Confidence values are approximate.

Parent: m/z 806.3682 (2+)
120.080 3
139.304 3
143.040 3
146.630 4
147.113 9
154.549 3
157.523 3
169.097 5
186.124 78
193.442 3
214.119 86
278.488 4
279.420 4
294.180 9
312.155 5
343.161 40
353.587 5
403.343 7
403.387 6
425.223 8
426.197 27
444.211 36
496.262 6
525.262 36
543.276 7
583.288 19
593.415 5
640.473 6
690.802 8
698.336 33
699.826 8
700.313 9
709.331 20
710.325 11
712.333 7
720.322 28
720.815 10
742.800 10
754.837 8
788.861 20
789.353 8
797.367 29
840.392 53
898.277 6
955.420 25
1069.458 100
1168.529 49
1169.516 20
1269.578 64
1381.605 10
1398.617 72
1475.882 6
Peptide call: NVETVNDGAESAMFK - 0.99
Mods: none
Calculated mass: 1610.7246 Da
Explained intensity: 77%
Bonds covered: 12 of 14
Taxon: Homo sapiens
Order not fixed by the main ion series: N1-V2, G8-A9
Assigned peaks:
- 120.080: imm. F
- 147.113: y1+
- 186.124: a2+
- 214.119: b2+
- 294.180: y2+
- 343.161: b3+
- 425.223: y3+
- 426.197: b4-H2O+
- 444.211: b4+
- 496.262: y4+
- 525.262: b5-H2O+
- 543.276: b5+
- 583.288: y5+
- 690.802: y13-H2O++
- 712.333: y6+
- 797.367: parent-H2O++
- 840.392: y8+
- 955.420: y9+
- 1069.458: y10+
- 1168.529: y11+
- 1169.516: b12-H2O+
- 1269.578: y12+
- 1381.605: y13-NH3+
- 1398.617: y13+

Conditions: The sample comes from Homo sapiens. Acquired with HCD fragmentation.